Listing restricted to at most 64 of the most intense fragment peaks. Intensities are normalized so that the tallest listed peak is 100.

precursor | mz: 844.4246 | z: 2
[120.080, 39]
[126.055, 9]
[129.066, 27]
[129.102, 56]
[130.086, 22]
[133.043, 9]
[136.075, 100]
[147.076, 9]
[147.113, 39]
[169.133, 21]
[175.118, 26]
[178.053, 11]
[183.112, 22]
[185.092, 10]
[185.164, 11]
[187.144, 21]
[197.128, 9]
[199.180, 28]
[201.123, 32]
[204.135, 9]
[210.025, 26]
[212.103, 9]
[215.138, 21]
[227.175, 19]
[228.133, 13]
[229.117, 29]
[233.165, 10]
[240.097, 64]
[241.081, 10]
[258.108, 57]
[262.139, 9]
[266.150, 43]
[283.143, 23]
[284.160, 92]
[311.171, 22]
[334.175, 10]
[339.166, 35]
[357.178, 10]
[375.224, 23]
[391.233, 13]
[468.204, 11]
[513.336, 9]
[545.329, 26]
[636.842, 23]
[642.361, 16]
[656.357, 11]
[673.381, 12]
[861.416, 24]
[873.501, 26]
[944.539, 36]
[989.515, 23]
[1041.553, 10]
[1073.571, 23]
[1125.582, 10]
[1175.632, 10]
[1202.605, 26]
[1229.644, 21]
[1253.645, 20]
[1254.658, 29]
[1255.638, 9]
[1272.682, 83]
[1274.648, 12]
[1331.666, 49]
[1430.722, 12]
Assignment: EQVEEEATVQGILDK
Probability: 0.99
PTMs: none
Molecular formula: C71H118N18O29
Theoretical neutral mass: 1686.8312 Da
Bond coverage: 11 of 14
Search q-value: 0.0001
Fragment matches: 129.10 is y1-H2O, 130.09 is y1-NH3, 147.11 is y1, 240.10 is b2-H2O, 241.08 is b2-NH3, 258.11 is b2, 262.14 is y2, 339.17 is b3-H2O, 357.18 is b3, 375.22 is y3, 468.20 is b4-H2O, 545.33 is y5, 656.36 is y6-NH3, 673.38 is y6, 873.50 is y8, 944.54 is y9, 1073.57 is y10, 1202.61 is y11, 1331.67 is y12, 1430.72 is y13

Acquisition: Recorded for this sample: organism: human gut metagenome; material: feces; clinical group: healthy; extract: protein fraction from sequential DNA/RNA/protein extraction, in-gel tryptic digest. Proteins were proteolysed with trypsin. The mass spectrometer was Q Exactive HF.